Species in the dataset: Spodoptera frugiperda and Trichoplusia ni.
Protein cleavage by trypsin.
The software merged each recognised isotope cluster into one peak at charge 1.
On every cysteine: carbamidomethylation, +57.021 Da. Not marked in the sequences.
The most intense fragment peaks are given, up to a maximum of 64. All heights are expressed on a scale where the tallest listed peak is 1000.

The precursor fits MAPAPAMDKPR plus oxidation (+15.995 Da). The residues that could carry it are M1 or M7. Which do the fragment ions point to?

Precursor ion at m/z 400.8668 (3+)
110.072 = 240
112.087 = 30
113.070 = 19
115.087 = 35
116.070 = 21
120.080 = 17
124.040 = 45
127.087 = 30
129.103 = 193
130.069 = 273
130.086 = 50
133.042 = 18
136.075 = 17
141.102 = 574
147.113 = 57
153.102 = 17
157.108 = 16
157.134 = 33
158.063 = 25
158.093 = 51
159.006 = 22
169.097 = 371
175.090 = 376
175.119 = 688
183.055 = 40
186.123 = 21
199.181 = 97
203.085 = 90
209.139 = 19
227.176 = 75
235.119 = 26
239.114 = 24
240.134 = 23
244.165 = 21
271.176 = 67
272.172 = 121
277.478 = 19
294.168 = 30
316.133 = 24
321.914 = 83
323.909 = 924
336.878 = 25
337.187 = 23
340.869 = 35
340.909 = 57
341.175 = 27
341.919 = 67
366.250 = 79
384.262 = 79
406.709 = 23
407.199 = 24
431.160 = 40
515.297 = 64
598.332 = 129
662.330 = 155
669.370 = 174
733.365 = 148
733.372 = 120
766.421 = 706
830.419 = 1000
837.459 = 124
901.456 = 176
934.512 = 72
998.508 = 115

ion(s): y5+ at 662.330, y7+ at 830.419 and y8+ at 901.456 | fits: M7 | does not fit: M1. The modification is located at M7, i.e. MAPAPAM(+15.99)DKPR.

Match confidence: 99%
Peak assignments:
175.12  y1+ +R
272.17  y2+ +P
515.30  y4+ +DK
662.33  y5+ +M(+15.99)
733.37  y6+ +A
830.42  y7+ +P
901.46  y8+ +A
998.51  y9+ +P
203.09  b2+ +MA
157.11  y1-H2O+
158.09  y1-NH3+
598.33  y5-CH4SO+
669.37  y6-CH4SO+
766.42  y7-CH4SO+
406.71  y7-H2O++
407.20  y7-NH3++
837.46  y8-CH4SO+
934.51  y9-CH4SO+
175.09  a2+
240.13  internal-APA
316.13  internal-PAM(+15.99)
337.19  internal-APAP
431.16  internal-PAM(+15.99)D
112.09  Imm-R-NH3